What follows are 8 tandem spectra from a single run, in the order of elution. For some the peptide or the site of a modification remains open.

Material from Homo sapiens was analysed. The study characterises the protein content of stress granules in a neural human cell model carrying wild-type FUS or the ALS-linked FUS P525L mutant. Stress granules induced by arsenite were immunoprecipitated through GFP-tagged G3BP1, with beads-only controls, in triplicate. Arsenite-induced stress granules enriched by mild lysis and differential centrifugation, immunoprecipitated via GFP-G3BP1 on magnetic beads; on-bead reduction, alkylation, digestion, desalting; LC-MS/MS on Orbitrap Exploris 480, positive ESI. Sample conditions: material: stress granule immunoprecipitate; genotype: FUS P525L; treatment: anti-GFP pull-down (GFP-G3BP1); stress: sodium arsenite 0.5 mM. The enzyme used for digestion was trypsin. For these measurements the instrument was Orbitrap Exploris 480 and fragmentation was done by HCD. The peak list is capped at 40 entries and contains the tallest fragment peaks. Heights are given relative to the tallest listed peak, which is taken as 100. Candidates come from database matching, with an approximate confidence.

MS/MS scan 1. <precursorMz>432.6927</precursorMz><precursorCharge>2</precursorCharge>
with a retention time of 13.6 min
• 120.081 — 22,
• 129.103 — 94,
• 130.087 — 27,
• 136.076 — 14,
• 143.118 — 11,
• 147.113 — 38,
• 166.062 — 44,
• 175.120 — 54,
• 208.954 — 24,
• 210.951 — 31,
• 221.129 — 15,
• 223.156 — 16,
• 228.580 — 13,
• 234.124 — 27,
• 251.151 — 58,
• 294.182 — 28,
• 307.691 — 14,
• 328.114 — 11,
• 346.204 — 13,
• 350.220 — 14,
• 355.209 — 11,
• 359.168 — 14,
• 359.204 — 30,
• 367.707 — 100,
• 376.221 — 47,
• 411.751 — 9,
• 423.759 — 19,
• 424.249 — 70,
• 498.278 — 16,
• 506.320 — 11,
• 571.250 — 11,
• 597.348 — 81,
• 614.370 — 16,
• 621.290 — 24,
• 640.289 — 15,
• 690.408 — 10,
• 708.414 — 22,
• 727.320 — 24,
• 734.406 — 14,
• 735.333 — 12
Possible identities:
1. HSTFGC(+57.02)R, 60%
2. something else, 40%
Explained peaks: y1 (175.120) | y6 (727.320) | imm. F (120.081) | y5 (640.289)

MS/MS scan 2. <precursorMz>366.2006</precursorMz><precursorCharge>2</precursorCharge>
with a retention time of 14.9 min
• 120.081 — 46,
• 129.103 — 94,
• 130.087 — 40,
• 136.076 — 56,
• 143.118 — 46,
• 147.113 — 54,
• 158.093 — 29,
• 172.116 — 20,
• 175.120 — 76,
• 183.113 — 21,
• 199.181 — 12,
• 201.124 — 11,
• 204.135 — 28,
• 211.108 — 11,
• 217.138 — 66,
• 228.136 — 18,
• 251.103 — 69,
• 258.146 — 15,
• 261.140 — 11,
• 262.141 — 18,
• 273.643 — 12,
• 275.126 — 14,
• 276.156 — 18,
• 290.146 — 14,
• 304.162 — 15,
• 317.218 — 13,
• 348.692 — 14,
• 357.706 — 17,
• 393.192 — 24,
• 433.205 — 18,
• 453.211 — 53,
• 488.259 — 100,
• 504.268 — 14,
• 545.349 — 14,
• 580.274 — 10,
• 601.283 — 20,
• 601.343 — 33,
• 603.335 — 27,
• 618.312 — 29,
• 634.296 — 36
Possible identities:
1. KGGWAGR, 30%
2. DLEGIGK, 10%
3. something else, 60%
Another sequence also explains some of the peaks.
Explained peaks for the first candidate: y1 (175.120) | y1-NH3 (158.093) | y5++ (273.643)

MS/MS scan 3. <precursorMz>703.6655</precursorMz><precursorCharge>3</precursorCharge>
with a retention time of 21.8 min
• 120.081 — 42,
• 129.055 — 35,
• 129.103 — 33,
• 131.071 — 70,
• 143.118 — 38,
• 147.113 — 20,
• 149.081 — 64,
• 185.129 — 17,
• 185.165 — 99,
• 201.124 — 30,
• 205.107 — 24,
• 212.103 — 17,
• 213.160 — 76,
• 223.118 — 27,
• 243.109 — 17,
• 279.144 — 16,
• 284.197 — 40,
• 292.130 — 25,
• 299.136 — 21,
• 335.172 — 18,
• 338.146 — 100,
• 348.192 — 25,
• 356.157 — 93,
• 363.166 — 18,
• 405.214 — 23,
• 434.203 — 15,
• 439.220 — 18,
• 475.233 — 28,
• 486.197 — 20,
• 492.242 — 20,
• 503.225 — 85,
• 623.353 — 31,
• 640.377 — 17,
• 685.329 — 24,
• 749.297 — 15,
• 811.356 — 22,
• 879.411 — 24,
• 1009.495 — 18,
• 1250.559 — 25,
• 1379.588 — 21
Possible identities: no confident match

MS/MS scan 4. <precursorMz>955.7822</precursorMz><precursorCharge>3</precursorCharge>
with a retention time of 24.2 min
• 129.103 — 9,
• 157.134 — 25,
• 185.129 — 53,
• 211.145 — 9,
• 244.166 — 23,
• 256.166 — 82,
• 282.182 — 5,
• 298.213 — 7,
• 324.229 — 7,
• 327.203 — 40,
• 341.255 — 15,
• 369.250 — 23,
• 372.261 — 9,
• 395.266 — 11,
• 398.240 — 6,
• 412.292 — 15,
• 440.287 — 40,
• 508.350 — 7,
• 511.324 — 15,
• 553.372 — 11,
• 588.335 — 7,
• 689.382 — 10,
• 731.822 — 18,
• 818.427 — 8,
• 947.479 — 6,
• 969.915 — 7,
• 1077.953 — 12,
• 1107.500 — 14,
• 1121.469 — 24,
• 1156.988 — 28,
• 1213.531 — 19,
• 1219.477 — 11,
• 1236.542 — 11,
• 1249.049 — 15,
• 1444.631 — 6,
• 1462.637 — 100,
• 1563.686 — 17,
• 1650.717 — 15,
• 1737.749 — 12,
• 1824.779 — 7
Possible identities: not identified

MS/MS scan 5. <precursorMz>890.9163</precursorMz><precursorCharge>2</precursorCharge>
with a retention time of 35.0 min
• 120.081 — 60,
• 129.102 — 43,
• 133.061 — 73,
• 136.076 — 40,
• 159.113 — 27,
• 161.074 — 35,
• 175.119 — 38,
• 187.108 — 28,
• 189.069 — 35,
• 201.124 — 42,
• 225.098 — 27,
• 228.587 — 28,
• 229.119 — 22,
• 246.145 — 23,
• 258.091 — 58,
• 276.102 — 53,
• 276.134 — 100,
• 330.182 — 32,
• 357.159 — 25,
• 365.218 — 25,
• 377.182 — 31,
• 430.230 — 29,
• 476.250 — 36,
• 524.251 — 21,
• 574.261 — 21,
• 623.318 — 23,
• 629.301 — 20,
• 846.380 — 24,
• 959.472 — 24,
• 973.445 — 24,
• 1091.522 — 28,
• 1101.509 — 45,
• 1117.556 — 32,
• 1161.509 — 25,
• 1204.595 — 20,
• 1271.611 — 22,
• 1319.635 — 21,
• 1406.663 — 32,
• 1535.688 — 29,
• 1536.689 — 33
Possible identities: none found

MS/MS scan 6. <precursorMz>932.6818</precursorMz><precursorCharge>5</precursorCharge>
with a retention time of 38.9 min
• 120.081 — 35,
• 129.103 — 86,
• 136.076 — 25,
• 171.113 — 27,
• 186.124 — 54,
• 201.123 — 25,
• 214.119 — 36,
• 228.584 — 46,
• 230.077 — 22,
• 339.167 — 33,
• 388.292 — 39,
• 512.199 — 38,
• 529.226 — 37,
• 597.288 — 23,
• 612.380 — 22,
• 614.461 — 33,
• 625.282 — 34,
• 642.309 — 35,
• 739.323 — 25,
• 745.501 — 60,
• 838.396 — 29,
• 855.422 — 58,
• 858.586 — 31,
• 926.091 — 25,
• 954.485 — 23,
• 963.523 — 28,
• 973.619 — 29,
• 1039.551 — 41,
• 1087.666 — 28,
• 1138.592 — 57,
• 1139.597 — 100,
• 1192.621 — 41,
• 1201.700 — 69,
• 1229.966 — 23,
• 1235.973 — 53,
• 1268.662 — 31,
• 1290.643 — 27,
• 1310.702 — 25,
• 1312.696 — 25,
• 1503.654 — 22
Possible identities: none found

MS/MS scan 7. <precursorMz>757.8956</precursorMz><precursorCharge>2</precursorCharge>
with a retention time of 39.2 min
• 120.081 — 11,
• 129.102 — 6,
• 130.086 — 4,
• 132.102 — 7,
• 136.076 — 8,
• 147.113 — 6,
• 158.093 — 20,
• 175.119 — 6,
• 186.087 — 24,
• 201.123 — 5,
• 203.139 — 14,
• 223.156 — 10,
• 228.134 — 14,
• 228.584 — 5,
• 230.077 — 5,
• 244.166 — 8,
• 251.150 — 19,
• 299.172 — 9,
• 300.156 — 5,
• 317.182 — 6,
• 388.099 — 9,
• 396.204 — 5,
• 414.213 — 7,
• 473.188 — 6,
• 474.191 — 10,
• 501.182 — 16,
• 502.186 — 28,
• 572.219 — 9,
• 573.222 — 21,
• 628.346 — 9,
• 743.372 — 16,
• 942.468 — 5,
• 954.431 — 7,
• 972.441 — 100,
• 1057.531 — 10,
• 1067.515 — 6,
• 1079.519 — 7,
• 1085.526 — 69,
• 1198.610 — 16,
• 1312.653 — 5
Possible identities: unassigned

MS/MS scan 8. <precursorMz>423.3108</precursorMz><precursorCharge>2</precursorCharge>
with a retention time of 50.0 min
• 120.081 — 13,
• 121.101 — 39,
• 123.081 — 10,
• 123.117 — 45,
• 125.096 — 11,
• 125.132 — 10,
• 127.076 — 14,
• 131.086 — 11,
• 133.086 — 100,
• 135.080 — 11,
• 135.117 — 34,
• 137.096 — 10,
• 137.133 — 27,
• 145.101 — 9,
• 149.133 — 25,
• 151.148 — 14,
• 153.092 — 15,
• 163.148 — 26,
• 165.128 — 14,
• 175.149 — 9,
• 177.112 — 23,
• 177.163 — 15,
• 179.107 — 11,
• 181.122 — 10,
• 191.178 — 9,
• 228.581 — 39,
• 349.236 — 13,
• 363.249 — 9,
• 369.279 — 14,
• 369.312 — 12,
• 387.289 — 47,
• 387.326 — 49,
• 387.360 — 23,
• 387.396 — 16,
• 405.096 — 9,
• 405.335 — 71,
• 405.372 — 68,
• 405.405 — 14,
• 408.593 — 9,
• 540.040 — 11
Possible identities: not identified